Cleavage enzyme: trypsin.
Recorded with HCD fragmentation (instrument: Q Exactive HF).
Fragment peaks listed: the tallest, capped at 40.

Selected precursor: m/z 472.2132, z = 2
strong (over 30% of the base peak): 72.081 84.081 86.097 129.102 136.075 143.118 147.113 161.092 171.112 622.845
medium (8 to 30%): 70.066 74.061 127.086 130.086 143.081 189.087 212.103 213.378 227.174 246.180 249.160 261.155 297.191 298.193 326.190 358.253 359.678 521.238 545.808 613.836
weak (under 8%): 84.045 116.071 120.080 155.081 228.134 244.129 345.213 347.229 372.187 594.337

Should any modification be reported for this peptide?
No, none.

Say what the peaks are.
147.113: y1; 261.155: y2; 521.238: y4; 189.087: b2; 129.102: y1-H2O; 130.086: y1-NH3; 244.129: y2-NH3; 372.187: y3-H2O; 74.061: a1; 161.092: a2; 84.045: immonium E-H2O; 84.081: immonium K-NH3; 120.080: immonium F

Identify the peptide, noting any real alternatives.
TSSFMENK
ID confidence: 99%

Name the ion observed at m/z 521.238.
The peak at m/z 521.238 is assigned to y4, which represents the last 4 residues (MENK), charge 1+.